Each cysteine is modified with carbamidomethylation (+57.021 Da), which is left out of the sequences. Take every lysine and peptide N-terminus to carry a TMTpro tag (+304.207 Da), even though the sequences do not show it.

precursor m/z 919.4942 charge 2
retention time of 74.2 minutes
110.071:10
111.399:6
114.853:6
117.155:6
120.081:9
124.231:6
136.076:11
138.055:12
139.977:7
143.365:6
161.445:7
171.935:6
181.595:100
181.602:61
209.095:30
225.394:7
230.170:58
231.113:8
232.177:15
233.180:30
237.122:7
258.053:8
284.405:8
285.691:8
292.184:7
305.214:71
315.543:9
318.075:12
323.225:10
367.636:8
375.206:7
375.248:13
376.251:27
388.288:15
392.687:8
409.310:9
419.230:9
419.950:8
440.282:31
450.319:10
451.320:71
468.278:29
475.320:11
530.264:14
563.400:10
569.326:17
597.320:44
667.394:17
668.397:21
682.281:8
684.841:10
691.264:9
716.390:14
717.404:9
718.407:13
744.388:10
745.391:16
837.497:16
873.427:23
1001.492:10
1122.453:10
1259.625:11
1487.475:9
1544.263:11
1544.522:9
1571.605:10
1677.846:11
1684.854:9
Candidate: YEFEQGLSEK
Confidence in the match: 0.99
Modifications: only the fixed ones
Calculated mass: 1836.9755 Da
Precursor error: -0.9 ppm
Cleavages seen: 7 of 9
Protein: MICOS complex subunit Mic60 (Immt, Q8CAQ8)
Peak labels:
immonium F 120.081
immonium Y 136.076
whole tag 305.214
a1 440.282
y1 451.320
b1 468.278
a2 569.326
b2 597.320
y3 667.394
a3 716.390
b3 744.388
y5 837.497
b4 873.427
b5 1001.492

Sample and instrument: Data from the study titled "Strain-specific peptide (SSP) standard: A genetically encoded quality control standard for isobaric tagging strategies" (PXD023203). Sample species: Mus musculus. The protein sample was treated with trypsin for digestion. MS instrument: Orbitrap Eclipse | fragmentation: HCD.